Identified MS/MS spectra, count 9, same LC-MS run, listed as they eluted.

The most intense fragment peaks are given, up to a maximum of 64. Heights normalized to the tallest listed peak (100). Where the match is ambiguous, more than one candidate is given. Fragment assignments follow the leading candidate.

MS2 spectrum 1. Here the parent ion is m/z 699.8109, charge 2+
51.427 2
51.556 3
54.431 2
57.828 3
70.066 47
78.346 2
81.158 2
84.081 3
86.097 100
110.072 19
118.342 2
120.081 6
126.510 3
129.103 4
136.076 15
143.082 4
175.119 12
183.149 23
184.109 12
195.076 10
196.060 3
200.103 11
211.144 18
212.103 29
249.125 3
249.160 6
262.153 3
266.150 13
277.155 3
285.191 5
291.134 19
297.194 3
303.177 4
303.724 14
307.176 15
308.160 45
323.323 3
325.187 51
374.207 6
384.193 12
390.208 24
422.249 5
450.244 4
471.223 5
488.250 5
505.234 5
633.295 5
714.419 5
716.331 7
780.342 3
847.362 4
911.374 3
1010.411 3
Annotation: 175.119 is y1; 303.177 is y3; 390.208 is y4; 505.234 is y5; 633.295 is y6; 911.374 is y8; 212.103 is b2; 325.187 is b3; 488.250 is b4; 716.331 is y7-CH4SO; 195.076 is b2-NH3; 307.176 is b3-H2O; 308.160 is b3-NH3; 471.223 is b4-NH3; 184.109 is a2; 297.194 is a3; 183.149 is internal PI-CO; 211.144 is internal PI; 249.160 is internal IY-CO; 277.155 is internal IY; 374.207 is internal PIY; 780.342 is internal PIYMM(ox)Q; 70.066 is imm. P; 86.097 is imm. L/I; 136.076 is imm. Y
Proposed peptide: NPIYMM(ox)QDSGAR [fairly high] or NPIYM(ox)MQDSGAR [very low]
Too few site-determining ions to place the modification firmly.
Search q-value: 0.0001
Observed mass: 1397.607 Da
Order taken from the database: N1-P2, M5-M6, G10-A11

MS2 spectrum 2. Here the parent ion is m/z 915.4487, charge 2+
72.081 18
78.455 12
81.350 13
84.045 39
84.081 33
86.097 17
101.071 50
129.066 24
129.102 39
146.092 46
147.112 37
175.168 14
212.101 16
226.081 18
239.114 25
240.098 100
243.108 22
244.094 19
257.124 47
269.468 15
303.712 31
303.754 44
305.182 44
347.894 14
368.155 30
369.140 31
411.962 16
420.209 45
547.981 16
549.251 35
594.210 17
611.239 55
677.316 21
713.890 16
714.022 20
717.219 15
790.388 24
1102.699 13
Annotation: 147.112 is y1; 305.182 is y3; 420.209 is y4; 549.251 is y5; 677.316 is y6; 790.388 is y7; 257.124 is b2; 129.102 is y1-H2O; 239.114 is b2-H2O; 240.098 is b2-NH3; 368.155 is b3-H2O; 369.140 is b3-NH3; 611.239 is b5-NH3; 101.071 is a1; 226.081 is internal EN-H2O; 243.108 is internal NQ; 244.094 is internal EN; 72.081 is imm. V; 84.045 is imm. E-H2O; 84.081 is imm. K-NH3; 86.097 is imm. L/I
Proposed peptide: QQENQAELVLQEDGTK [fairly high]
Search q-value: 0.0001
Observed mass: 1828.883 Da
Order taken from the database: E3-V9, G14-T15

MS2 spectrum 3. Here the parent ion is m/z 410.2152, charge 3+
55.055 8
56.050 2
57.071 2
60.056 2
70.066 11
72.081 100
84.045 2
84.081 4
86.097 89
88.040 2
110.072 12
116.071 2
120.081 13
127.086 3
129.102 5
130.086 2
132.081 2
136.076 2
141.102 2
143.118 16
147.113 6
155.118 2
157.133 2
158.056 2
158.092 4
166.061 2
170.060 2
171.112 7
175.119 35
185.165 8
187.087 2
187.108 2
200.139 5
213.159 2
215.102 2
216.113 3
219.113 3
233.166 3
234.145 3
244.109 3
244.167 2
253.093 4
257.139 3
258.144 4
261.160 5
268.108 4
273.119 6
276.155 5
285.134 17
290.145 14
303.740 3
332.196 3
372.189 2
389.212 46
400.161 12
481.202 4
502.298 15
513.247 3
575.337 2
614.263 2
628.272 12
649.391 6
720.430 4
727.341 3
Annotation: 175.119 is y1; 290.145 is y2; 389.212 is y3; 502.298 is y4; 285.134 is b2; 400.161 is b3; 513.247 is b4; 628.272 is b5; 727.341 is b6; 158.092 is y1-NH3; 273.119 is y2-NH3; 372.189 is y3-NH3; 257.139 is a2; 185.165 is internal VL-CO; 187.108 is internal DV-CO; 213.159 is internal VL; 215.102 is internal DV; 253.093 is internal HD; 481.202 is internal HDID; 72.081 is imm. V; 86.097 is imm. L/I; 88.040 is imm. D; 110.072 is imm. H; 120.081 is imm. F
Proposed peptide: FHDIDVLVDR [high]
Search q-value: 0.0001
Observed mass: 1227.624 Da
Order taken from the database: F1-H2

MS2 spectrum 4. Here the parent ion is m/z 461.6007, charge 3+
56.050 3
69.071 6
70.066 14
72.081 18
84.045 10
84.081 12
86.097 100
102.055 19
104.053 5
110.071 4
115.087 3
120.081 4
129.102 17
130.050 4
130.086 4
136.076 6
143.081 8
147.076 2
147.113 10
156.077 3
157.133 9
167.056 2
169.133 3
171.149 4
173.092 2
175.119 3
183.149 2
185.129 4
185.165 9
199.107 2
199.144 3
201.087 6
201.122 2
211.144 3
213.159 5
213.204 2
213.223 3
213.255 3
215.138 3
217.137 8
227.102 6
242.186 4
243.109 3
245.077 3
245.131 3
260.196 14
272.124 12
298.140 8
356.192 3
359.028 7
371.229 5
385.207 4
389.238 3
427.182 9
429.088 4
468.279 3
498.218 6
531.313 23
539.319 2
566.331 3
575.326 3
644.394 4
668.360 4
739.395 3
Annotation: 147.113 is y1; 260.196 is y2; 389.238 is y3; 531.313 is y5; 644.394 is y6; 242.186 is b2; 468.279 is b4; 539.319 is b5; 668.360 is b6; 739.395 is b7; 129.102 is y1-H2O; 130.086 is y1-NH3; 371.229 is y3-H2O; 115.087 is internal AA-CO; 143.081 is internal AA; 157.133 is internal AI-CO; 173.092 is internal EA-CO; 183.149 is internal LP-CO; 185.129 is internal AI; 199.107 is internal PE-CO; 201.087 is internal EA; 211.144 is internal LP; 227.102 is internal PE; 272.124 is internal AEA; 298.140 is internal PEA; 385.207 is internal AEAI; 427.182 is internal PEAE; 498.218 is internal PEAEA; 70.066 is imm. P; 84.045 is imm. E-H2O; 84.081 is imm. K-NH3; 86.097 is imm. L/I; 102.055 is imm. E
Proposed peptide: KLPEAEAIAAELK [high]
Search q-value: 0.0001
Observed mass: 1381.780 Da
Order taken from the database: K1-L2, P3-E4

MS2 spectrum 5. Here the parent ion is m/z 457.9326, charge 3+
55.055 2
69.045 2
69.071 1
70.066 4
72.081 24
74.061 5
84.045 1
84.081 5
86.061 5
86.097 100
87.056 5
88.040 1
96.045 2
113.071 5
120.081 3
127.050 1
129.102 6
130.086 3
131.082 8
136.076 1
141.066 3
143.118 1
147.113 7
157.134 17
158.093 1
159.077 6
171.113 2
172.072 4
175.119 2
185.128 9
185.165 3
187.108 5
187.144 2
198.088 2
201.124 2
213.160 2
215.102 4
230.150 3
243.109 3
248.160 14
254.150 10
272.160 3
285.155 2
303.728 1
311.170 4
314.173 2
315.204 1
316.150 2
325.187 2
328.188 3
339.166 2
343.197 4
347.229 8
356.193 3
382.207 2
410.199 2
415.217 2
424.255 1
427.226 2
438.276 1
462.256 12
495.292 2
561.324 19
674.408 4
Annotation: 147.113 is y1; 74.061 is y1++; 248.160 is y2; 347.229 is y3; 462.256 is y4; 561.324 is y5; 674.408 is y6; 159.077 is b2; 272.160 is b3; 343.197 is b4; 129.102 is y1-H2O; 130.086 is y1-NH3; 230.150 is y2-H2O; 141.066 is b2-H2O; 254.150 is b3-H2O; 325.187 is b4-H2O; 495.292 is b6-H2O; 131.082 is a2; 315.204 is a4; 143.118 is internal IG-CO; 157.134 is internal LA-CO; 171.113 is internal IG; 172.072 is internal GN; 185.128 is internal LA; 185.165 is internal LV-CO; 187.108 is internal VD-CO; 201.124 is internal VT; 213.160 is internal LV; 215.102 is internal VD; 243.109 is internal GNA; 285.155 is internal IGN; 314.173 is internal VDV; 316.150 is internal DVT; 328.188 is internal LVD; 356.193 is internal AIGN; 415.217 is internal VDVT; 72.081 is imm. V; 84.081 is imm. K-NH3; 86.097 is imm. L/I; 87.056 is imm. N; 88.040 is imm. D
Proposed peptide: GTLAIGNALVDVTK [high]
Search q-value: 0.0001
Observed mass: 1370.776 Da
Order taken from the database: G1-T2, I5-A8

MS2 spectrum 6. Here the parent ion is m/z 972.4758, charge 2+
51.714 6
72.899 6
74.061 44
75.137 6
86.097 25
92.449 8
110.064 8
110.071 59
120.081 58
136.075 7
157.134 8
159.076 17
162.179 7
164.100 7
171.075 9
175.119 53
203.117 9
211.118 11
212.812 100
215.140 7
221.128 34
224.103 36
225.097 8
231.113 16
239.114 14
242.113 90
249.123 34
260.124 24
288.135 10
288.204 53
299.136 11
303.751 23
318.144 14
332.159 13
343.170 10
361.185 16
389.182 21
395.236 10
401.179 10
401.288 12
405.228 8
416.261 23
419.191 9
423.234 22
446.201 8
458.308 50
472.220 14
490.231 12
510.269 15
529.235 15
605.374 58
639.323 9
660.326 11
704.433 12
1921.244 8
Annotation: 175.119 is y1; 288.204 is y2; 401.288 is y3; 458.308 is y4; 605.374 is y5; 159.076 is b2; 260.124 is b3; 242.113 is b3-H2O; 389.182 is b4-H2O; 490.231 is b5-H2O; 221.128 is internal TF-CO; 231.113 is internal TF-H2O; 249.123 is internal TF; 74.061 is imm. T; 86.097 is imm. L/I; 120.081 is imm. F
Proposed peptide: ASTFTGSASDNNSVFGILR [fairly high]
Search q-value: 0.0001
Observed mass: 1942.937 Da
Order taken from the database: A1-S2, F4-V14

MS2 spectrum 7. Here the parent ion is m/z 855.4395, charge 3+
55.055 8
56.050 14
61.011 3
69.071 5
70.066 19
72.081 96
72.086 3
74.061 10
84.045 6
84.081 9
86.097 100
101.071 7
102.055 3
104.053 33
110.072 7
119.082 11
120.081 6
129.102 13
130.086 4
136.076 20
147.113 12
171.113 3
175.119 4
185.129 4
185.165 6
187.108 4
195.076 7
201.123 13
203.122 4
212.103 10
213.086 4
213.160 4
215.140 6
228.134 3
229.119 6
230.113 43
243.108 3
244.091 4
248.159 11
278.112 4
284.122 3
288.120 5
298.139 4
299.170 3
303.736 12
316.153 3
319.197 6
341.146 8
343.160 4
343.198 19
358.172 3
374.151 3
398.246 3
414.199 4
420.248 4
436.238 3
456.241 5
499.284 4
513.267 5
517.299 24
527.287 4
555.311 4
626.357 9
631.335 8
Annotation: 147.113 is y1; 74.061 is y1++; 248.159 is y2; 319.197 is y3; 420.248 is y4; 517.299 is y5; 631.335 is y6; 230.113 is b2; 343.198 is b3; 129.102 is y1-H2O; 130.086 is y1-NH3; 499.284 is y5-H2O; 212.103 is b2-H2O; 213.086 is b2-NH3; 185.165 is internal VI-CO; 201.123 is internal IS; 213.160 is internal VI; 215.140 is internal LT; 243.108 is internal ANG; 278.112 is internal YN; 298.139 is internal ISD-H2O; 316.153 is internal ISD; 358.172 is internal TAAN; 374.151 is internal NGAM; 70.066 is imm. P; 72.081 is imm. V; 84.045 is imm. Q-NH3; 84.081 is imm. K-NH3; 86.097 is imm. L/I; 101.071 is imm. Q; 104.053 is imm. M; 136.076 is imm. Y
Proposed peptide: TQLLTAANGAMVISDVYNANPTATK [fairly high]
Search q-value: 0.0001
Observed mass: 2563.297 Da
Order taken from the database: T1-Q2, L4-A19

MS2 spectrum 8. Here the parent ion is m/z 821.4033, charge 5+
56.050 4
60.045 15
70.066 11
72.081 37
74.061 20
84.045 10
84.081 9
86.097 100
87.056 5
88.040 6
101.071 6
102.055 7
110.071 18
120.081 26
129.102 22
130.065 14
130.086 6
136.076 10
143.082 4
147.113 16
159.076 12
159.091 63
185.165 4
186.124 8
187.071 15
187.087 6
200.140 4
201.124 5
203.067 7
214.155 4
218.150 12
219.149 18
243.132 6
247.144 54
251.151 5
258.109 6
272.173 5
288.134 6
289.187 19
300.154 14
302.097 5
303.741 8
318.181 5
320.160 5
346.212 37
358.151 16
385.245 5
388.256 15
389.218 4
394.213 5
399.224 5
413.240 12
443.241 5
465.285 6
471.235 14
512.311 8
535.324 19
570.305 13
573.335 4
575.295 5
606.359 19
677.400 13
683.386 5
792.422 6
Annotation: 147.113 is y1; 74.061 is y1++; 218.150 is y2; 289.187 is y3; 388.256 is y4; 535.324 is y5; 606.359 is y6; 677.400 is y7; 792.422 is y8; 358.151 is b3; 471.235 is b4; 570.305 is b5; 683.386 is b6; 129.102 is y1-H2O; 130.086 is y1-NH3; 200.140 is y2-H2O; 201.124 is y2-NH3; 443.241 is a4; 143.082 is internal AA; 159.076 is internal GT; 186.124 is internal GK; 187.071 is internal EG; 203.067 is internal SD; 219.149 is internal FV-CO; 243.132 is internal IE; 247.144 is internal FV; 251.151 is internal HL; 258.109 is internal ADA; 288.134 is internal TW; 302.097 is internal DEG; 318.181 is internal AFV; 389.218 is internal AAFV; 60.045 is imm. S; 70.066 is imm. P; 72.081 is imm. V; 84.045 is imm. E-H2O; 84.081 is imm. K-NH3; 86.097 is imm. L/I; 87.056 is imm. N; 88.040 is imm. D; 102.055 is imm. E; 110.071 is imm. H; 120.081 is imm. F; 136.076 is imm. Y; 159.091 is imm. W
Proposed peptide: YGHLVIETWLSDEGTGKPGSINHISMNTSDADAAFVAAK [fairly high]
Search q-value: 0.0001
Observed mass: 4101.980 Da
Order taken from the database: Y1-H3, E7-A31

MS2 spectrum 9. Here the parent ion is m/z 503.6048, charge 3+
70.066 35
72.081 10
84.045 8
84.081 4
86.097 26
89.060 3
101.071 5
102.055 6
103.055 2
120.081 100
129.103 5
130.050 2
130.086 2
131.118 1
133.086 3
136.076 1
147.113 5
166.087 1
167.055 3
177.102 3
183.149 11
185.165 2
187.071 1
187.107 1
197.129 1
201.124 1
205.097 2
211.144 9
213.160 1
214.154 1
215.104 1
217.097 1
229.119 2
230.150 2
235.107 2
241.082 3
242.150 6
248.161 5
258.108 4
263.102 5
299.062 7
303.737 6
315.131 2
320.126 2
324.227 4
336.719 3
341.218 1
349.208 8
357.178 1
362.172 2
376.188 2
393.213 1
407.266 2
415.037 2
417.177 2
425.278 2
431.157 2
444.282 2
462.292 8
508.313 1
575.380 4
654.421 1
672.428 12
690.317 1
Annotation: 147.113 is y1; 248.161 is y2; 349.208 is y3; 462.292 is y4; 575.380 is y5; 672.428 is y6; 336.719 is y6++; 263.102 is b2; 376.188 is b3; 690.317 is b6; 129.103 is y1-H2O; 130.086 is y1-NH3; 230.150 is y2-H2O; 444.282 is y4-H2O; 654.421 is y6-H2O; 235.107 is a2; 177.102 is internal GF-CO; 183.149 is internal PL-CO; 187.071 is internal EG; 201.124 is internal DL-CO; 205.097 is internal GF; 211.144 is internal PL; 214.154 is internal LQ-CO; 229.119 is internal DL; 242.150 is internal LQ; 258.108 is internal QE; 315.131 is internal QEG; 324.227 is internal PLL; 357.178 is internal DLQ; 425.278 is internal PLLT; 70.066 is imm. P; 84.045 is imm. E-H2O; 84.081 is imm. K-NH3; 86.097 is imm. L/I; 101.071 is imm. Q; 102.055 is imm. E; 120.081 is imm. F
Proposed peptide: FDLQEGFPLLTTK [high]
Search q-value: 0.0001
Observed mass: 1507.793 Da
Order taken from the database: F1-D2, Q4-G6

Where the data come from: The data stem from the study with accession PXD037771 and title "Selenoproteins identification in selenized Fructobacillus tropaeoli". Sample origin: Fructobacillus tropaeoli. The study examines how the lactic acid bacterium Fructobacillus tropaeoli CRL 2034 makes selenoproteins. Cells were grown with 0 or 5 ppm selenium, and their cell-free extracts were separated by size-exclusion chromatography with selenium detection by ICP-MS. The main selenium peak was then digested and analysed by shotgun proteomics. Cell-free extract separated by SEC (Superdex 200) with ICP-MS detection of Se; main peak collected, reduced (DTT), alkylated (iodoacetamide), trypsin digested on filter; nanoLC C18 90 min gradient, Q Exactive HF MS/MS. Sample details: strain: CRL 2034; material: cell-free extract; medium: MRSf; time: 24 h growth; extract: size-exclusion chromatography selenium peak fraction, trypsin digest. Protease used: trypsin. Fragmentation was carried out by HCD, with Q Exactive HF as the instrument.